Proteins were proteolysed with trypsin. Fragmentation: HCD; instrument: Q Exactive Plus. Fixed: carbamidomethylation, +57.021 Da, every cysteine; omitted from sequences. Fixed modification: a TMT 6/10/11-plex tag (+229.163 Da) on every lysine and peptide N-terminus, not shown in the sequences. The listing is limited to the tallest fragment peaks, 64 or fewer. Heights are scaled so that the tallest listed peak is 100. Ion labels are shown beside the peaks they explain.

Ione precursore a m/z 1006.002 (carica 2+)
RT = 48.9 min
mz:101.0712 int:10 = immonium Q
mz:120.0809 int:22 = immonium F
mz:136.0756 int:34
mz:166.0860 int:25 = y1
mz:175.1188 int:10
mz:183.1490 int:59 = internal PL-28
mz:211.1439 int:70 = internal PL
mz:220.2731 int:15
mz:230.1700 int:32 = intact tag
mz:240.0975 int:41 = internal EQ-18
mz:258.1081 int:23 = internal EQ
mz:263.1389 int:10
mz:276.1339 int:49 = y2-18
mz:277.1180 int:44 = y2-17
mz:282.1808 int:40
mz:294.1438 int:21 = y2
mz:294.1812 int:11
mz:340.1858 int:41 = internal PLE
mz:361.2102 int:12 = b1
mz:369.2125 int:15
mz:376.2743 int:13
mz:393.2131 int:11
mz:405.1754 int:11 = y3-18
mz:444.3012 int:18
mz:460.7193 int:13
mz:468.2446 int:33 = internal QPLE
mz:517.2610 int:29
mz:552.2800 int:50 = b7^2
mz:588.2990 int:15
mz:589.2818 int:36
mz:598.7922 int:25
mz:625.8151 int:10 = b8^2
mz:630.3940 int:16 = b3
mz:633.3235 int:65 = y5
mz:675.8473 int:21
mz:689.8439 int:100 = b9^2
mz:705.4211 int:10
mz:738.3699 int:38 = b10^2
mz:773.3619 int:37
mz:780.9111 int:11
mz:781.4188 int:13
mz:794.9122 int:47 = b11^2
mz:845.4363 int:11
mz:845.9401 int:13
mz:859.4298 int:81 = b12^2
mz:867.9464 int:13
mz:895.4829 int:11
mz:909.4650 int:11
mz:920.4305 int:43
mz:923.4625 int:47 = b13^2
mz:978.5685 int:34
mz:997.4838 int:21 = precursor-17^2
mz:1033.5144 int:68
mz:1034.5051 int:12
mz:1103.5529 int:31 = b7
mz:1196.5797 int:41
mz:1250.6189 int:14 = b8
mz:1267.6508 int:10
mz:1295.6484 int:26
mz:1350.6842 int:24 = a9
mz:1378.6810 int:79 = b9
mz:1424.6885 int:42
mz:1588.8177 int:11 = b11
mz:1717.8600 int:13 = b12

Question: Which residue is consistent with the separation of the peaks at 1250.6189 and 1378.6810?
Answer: The peaks are 128.0621 apart, matching glutamine (Q) with residue mass 128.0586.

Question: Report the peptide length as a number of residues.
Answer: 14 residues in total.

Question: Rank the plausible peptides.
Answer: MLRPTCDFQPLEQF (firm)

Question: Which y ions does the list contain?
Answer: y1, y2 and y5.

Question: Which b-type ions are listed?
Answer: b1, b3, b7, b8, b9, b10, b11, b12 and b13.

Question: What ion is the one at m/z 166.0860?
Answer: The peak at m/z 166.0860 is the ion y1, which here means the last residue (F), charge 1+.

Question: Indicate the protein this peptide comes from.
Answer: Methyltransferase (E8L03_11155, A0ABX6NI92), residues 1 to 14 (shared; other genes: 1).